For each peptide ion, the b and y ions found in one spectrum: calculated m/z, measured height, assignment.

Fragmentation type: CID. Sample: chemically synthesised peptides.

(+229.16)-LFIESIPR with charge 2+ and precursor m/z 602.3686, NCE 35
> 175.119|3 = y1
> 272.172|19 = y2
> 343.254|32 = b1
> 385.256|4 = y3
> 472.288|100 = y4
> 490.323|43 = b2
> 603.407|1 = b3
> 714.414|26 = y6
> 732.449|76 = b4
> 819.481|54 = b5
> 861.483|65 = y7
> 932.565|46 = b6
> 1029.618|6 = b7

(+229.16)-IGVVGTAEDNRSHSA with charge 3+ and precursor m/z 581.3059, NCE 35
> 177.087|6 = y2
> 314.146|2 = y3
> 336.165|19 = y6^2
> 343.254|6 = b1
> 393.678|12 = y7^2
> 400.276|10 = b2
> 401.178|4 = y4
> 458.199|15 = y8^2
> 493.718|15 = y9^2
> 499.344|50 = b3
> 544.242|25 = y10^2
> 557.279|21 = y5
> 572.753|62 = y11^2
> 598.413|33 = b4
> 622.287|2 = y12^2
> 655.434|31 = b5
> 671.322|52 = y6
> 700.332|6 = y14^2
> 714.886|71 = b12^2
> 756.482|31 = b6
> 783.415|100 = b13^2
> 786.349|23 = y7
> 826.931|4 = b14^2
> 827.519|13 = b7
> 915.391|21 = y8
> 956.561|8 = b8
> 986.429|10 = y9
> 1071.588|15 = b9
> 1144.498|2 = y11

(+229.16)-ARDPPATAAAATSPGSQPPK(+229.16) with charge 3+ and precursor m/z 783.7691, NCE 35
> 285.694|4 = y3^2
> 376.276|16 = y1
> 457.308|1 = b2
> 469.766|1 = b7^2
> 470.277|18 = y7^2
> 473.328|6 = y2
> 505.285|2 = b8^2
> 513.793|3 = y8^2
> 540.804|5 = b9^2
> 570.381|55 = y3
> 572.335|23 = b3
> 576.322|10 = b10^2
> 611.841|20 = b11^2
> 662.365|16 = b12^2
> 698.440|5 = y4
> 706.391|40 = y13^2
> 754.407|2 = b14^2
> 756.915|4 = y14^2
> 766.441|3 = b5
> 826.434|9 = b16^2
> 842.493|4 = y6
> 889.486|27 = y17^2
> 890.463|100 = b17^2
> 938.526|5 = b7
> 939.546|43 = y7
> 1009.563|2 = b8
> 1026.578|9 = y8
> 1080.600|2 = b9
> 1127.626|5 = y9
> 1151.637|2 = b10
> 1198.663|2 = y10
> 1222.674|3 = b11
> 1323.722|4 = b12
> 1410.754|9 = b13
> 1411.774|4 = y13
> 1779.919|1 = b17

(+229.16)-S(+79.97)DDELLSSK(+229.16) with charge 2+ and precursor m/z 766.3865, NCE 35
> 376.276|24 = y1
> 397.169|10 = b1
> 463.308|29 = y2
> 510.792|5 = y7^2
> 512.195|28 = b2
> 550.340|71 = y3
> 568.306|1 = y8^2
> 627.222|62 = b3
> 663.424|47 = y4
> 756.265|10 = b4
> 776.508|40 = y5
> 869.349|31 = b5
> 905.551|100 = y6
> 982.433|38 = b6
> 1020.577|57 = y7
> 1069.465|3 = b7
> 1135.604|18 = y8
> 1156.497|3 = b8

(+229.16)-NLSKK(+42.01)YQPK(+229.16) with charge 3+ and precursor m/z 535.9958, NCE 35
> 237.168|3 = y2^2
> 301.197|3 = y3^2
> 376.276|16 = y1
> 382.729|2 = y4^2
> 421.768|13 = b5^2
> 467.782|5 = y5^2
> 473.328|100 = y2
> 503.300|25 = b6^2
> 567.329|64 = b7^2
> 575.345|1 = y7^2
> 601.387|25 = y3
> 615.856|7 = b8^2
> 631.887|1 = y8^2
> 672.424|9 = b4
> 764.450|11 = y4
> 842.530|3 = b5
> 934.556|2 = y5
> 1005.593|3 = b6

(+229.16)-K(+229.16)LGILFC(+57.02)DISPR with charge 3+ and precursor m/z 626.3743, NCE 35
> 272.172|1 = y2
> 294.218|2 = b1^2
> 350.760|3 = b2^2
> 359.204|1 = y3
> 379.270|13 = b3^2
> 435.812|11 = b4^2
> 472.288|42 = y4
> 492.355|19 = b5^2
> 565.889|9 = b6^2
> 587.315|4 = y5
> 645.847|2 = y11^2
> 703.418|100 = b8^2
> 747.345|5 = y6
> 759.960|6 = b9^2
> 803.476|9 = b10^2
> 852.002|2 = b11^2
> 870.618|2 = b4
> 894.414|8 = y7
> 983.702|1 = b5
> 1007.498|5 = y8
> 1177.603|2 = y10

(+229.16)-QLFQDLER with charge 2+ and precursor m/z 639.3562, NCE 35
> 304.162|1 = y2
> 358.229|18 = b1
> 417.246|63 = y3
> 471.313|15 = b2
> 532.273|3 = y4
> 618.381|17 = b3
> 660.331|3 = y5
> 746.440|12 = b4
> 807.400|16 = y6
> 861.467|100 = b5
> 920.484|24 = y7
> 974.551|12 = b6
> 1103.593|24 = b7

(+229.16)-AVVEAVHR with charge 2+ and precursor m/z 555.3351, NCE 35
> 175.119|28 = y1
> 301.207|34 = b1
> 312.178|6 = y2
> 400.276|32 = b2
> 411.246|4 = y3
> 468.279|16 = b7^2
> 482.283|75 = y4
> 499.344|22 = b3
> 611.326|14 = y5
> 628.387|73 = b4
> 699.424|59 = b5
> 710.394|33 = y6
> 798.492|100 = b6
> 809.463|37 = y7
> 935.551|35 = b7